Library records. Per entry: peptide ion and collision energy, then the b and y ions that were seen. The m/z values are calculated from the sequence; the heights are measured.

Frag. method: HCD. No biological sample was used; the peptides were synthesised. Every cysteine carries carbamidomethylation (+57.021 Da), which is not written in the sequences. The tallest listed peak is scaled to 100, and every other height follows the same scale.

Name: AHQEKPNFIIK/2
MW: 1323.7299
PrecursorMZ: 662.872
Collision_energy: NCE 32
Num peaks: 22
147.1128 23 y1
209.1033 100 b2
260.1969 24 y2
337.1619 26 b3
373.2809 4 y3
466.2045 14 b4
476.7354 12 b8++
520.3494 3 y4
533.2775 32 b9++
558.8242 3 y9++
589.8195 4 b10++
594.2994 8 b5
627.3537 27 y10++
634.3923 2 y5
731.4450 31 y6
805.3951 3 b7
859.5400 12 y7
952.4636 6 b8
988.5826 19 y8
1065.5476 18 b9
1116.6411 23 y9
1178.6317 4 b10

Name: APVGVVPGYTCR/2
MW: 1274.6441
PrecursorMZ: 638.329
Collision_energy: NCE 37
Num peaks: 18
169.0972 27 b2
175.1190 6 y1
268.1656 5 b3
325.1870 18 b4
335.1496 2 y2
377.1711 4 y6++
424.2554 14 b5
436.1973 2 y3
523.3239 3 b6
599.2606 1 y4
602.8108 1 y11++
656.2820 6 y5
753.3348 100 y6
852.4033 34 y7
951.4717 9 y8
1008.4931 47 y9
1107.5615 19 y10
1204.6143 1 y11

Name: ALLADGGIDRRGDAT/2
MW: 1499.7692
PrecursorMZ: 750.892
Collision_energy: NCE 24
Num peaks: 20
185.1284 4 b2
298.2125 5 b3
369.2496 2 b4
484.2766 3 b5
509.2572 100 y10++
519.2521 1 y5
566.7707 2 y11++
569.8200 3 b11++
598.3195 2 b7
598.3307 2 b12++
602.2892 1 y12++
655.8442 45 b13++
658.8313 2 y13++
675.3533 25 y6
691.3628 6 b14++
711.4036 2 b8
715.3734 1 y14++
826.4305 11 b9
982.5316 1 b10
1017.5072 1 y10

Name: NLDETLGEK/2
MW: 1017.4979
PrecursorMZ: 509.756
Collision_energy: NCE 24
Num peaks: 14
147.1128 11 y1
228.1343 25 b2
276.1554 1 y2
333.1768 8 y3
343.1612 3 b3
446.2609 4 y4
452.7347 6 y8++
472.2038 1 b4
547.3086 7 y5
676.3512 15 y6
743.3570 1 b7
791.3781 100 y7
872.3996 1 b8
904.4622 4 y8

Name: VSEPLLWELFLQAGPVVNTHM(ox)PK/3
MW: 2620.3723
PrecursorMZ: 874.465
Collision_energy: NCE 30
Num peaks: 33
147.1128 2 y1
187.1077 21 b2
244.1656 20 y2
391.2010 17 y3
413.2031 3 b4
519.7737 31 y9++
526.2871 15 b5
528.2599 10 y4
548.2844 32 y10++
583.8030 19 y11++
629.3076 13 y5
647.8323 17 y12++
704.3743 26 y13++
743.3505 34 y6
777.9085 29 y14++
825.4505 11 b7
834.4505 32 y15++
842.4189 26 y7
898.9718 50 y16++
954.4931 4 b8
992.0115 75 y17++
1038.5400 61 y9
1048.5535 37 y18++
1067.5771 4 b9
1095.5615 100 y10
1105.0956 7 y19++
1153.6219 47 y20++
1166.5986 72 y11
1214.6456 8 b10
1261.6592 4 y22++
1294.6572 22 y12
1407.7413 15 y13
1554.8097 8 y14

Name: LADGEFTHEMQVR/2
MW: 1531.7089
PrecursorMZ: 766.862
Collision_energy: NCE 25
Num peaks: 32
175.1190 17 y1
185.1284 9 b2
274.1874 8 y2
300.1554 10 b3
357.1768 4 b4
400.1976 4 y6++
402.2459 9 y3
450.7214 4 y7++
486.2195 13 b5
524.2557 20 y8++
533.2864 25 y4
588.7770 7 y9++
617.2877 100 y10++
630.2717 3 b11++
633.2878 7 b6
662.3290 34 y5
674.8011 92 y11++
679.8059 3 b12++
710.3197 53 y12++
734.3356 10 b7
799.3879 58 y6
871.3945 12 b8
900.4356 50 y7
1000.4371 14 b9
1047.5040 53 y8
1131.4775 7 b10
1176.5466 5 y9
1233.5681 9 y10
1259.5361 6 b11
1348.5950 15 y11
1358.6045 12 b12
1419.6321 2 y12

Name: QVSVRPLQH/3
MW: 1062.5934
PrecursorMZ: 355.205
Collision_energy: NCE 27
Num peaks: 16
156.0768 100 y1
228.1343 1 b2
247.6397 1 y4++
284.1353 3 y2
315.1663 1 b3
325.6903 13 y5++
334.1979 2 b6++
375.2245 10 y6++
397.2194 2 y3
418.7405 58 y7++
454.7693 2 b8++
468.2747 4 y8++
494.2722 8 y4
650.3733 3 y5
780.4727 4 b7
836.4737 1 y7

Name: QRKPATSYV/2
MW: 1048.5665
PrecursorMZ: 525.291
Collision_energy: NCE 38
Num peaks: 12
118.0863 35 y1
281.1496 100 y2
285.1670 44 b2
383.2107 9 y7++
385.2194 17 b7++
413.2619 50 b3
466.7511 8 b8++
510.3147 11 b4
581.3518 65 b5
682.3995 29 b6
769.4315 51 b7
932.4948 21 b8

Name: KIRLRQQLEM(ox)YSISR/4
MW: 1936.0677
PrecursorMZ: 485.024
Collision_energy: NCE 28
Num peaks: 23
175.1190 9 y1
188.1212 3 y3++
231.6372 4 y4++
262.1510 41 y2
308.5348 1 b7+++
313.1689 5 y5++
346.2295 4 b8+++
375.2350 93 y3
386.6866 3 y6++
389.2437 29 b9+++
398.2692 1 b6++
438.2555 68 b10+++
462.2671 99 y4
492.6099 4 b11+++
518.8405 9 b8++
521.6205 27 b12+++
583.3618 68 b9++
603.6649 2 y14+++
625.3304 41 y5
656.8795 100 b10++
738.4112 29 b11++
772.3658 3 y6
781.9272 7 b12++